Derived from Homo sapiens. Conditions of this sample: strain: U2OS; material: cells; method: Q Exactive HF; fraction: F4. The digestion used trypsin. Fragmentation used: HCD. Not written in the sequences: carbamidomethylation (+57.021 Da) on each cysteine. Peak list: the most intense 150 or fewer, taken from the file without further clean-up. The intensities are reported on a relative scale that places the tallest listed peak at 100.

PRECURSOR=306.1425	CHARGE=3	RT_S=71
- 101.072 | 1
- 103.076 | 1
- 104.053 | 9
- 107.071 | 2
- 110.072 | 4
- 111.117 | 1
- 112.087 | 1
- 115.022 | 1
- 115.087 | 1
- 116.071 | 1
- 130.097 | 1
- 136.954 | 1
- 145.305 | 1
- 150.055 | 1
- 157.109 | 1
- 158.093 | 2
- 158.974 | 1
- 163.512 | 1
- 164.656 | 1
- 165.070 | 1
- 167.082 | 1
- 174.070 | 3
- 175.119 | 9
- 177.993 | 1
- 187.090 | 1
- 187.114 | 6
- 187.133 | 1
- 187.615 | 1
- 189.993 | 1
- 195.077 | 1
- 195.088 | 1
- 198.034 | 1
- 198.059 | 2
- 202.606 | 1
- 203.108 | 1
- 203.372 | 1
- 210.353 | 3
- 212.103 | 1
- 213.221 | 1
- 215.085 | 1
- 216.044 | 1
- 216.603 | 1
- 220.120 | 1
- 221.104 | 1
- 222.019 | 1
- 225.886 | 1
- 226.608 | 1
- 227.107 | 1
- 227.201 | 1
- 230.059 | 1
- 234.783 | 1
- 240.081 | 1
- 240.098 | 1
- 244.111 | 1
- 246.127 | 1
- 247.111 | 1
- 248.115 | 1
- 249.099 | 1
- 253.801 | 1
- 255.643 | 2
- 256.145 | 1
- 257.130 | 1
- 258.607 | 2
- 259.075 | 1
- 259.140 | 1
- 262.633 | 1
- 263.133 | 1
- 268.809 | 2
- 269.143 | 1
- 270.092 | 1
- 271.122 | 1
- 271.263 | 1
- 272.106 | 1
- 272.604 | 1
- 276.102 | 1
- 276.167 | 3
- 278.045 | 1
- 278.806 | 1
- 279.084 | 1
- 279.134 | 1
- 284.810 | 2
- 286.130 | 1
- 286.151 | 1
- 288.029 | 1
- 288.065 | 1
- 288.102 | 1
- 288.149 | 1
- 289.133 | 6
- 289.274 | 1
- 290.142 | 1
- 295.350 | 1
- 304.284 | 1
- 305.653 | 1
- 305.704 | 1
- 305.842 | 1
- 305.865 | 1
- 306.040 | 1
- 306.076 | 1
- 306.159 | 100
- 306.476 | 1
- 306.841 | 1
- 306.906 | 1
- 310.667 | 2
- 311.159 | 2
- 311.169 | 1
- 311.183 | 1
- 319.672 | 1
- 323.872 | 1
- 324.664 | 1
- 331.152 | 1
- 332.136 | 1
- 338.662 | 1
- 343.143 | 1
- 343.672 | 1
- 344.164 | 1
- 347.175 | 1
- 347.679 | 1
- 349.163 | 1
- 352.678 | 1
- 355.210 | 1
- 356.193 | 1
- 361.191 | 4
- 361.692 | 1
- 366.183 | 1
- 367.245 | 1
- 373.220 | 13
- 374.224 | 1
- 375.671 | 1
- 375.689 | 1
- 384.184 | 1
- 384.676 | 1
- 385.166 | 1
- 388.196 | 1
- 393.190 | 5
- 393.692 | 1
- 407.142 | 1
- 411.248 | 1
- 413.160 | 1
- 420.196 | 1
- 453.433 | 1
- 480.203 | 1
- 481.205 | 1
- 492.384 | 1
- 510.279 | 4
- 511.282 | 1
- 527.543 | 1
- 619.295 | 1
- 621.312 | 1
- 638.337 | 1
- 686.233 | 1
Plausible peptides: {"MM(ox)QHPTR": "probable", "M(ox)MQHPTR": "unlikely"}
Formula: C36H61N13O11S2 | Share of listed intensity explained: 33% | Cleavages seen: 6 of 6 | Protein match: E3 ubiquitin-protein ligase Arkadia (RNF111, Q6ZNA4) | Protein positions: 761-767 | Taxon: Homo sapiens | Stretches of unproven order: none
Assignments, taking the likeliest candidate: y1 = 175.119; y2 = 276.167; y3 = 373.220; y3^2+ = 187.114; y4 = 510.279; y4^2+ = 255.643; y5 = 638.337; y5^2+ = 319.672; y6^2+ = 393.190; b2 = 279.084; b3 = 407.142; b4^2+ = 272.604; y1-H2O = 157.109; y1-NH3 = 158.093; y2-NH3 = 259.140; y3-H2O = 355.210; y3-NH3 = 356.193; y5-NH3 = 621.312; y5-H2O^2+ = 310.667; y5-NH3^2+ = 311.159; y6-CH4SO^2+ = 361.191; y6-H2O^2+ = 384.184; y6-NH3^2+ = 384.676; b2-CH4SO = 215.085; b3-CH4SO = 343.143; b4-CH4SO = 480.203; precursor-CH4SO^3+ = 284.810; M(ox)Q internal = 276.102; M(ox)QH internal = 413.160; Imm-Q = 101.072; Imm-M = 104.053; Imm-H = 110.072; Imm-R-NH3 = 112.087; y3^2+ 13C = 187.615; y4^2+ 13C = 256.145; y5-H2O^2+ 13C = 311.169; y6-CH4SO^2+ 13C = 361.692; y3 13C = 374.224; y6^2+ 13C = 393.692; y4 13C = 511.282